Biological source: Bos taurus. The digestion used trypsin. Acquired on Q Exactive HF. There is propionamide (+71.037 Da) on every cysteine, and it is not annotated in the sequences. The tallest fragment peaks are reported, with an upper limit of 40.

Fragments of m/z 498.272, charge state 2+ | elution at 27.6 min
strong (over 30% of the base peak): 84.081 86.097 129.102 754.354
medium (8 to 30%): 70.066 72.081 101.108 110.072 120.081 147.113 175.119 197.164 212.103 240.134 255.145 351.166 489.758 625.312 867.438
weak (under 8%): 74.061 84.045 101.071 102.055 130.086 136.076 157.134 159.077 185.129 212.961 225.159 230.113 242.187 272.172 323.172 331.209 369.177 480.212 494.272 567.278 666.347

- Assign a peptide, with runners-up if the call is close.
  KLEMYGVR
Posterior probability: 99%
Alternative assignments: none in contention

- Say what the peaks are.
  84.081 = immonium K-17, 86.097 = immonium L/I, 754.354 = y6, 867.438 = y7, 625.312 = y5, 175.119 = y1, 72.081 = immonium V, 489.758 = precursor-17^2, 101.108 = a1, 136.076 = immonium Y, 102.055 = immonium E, 494.272 = y4, 84.045 = immonium E-18, 242.187 = b2, 225.159 = b2-17, 331.209 = y3

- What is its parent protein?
  FERM, ARHGEF and pleckstrin domain-containing protein 1 (FARP1, A0ABI0P3S2), residues 221 to 228.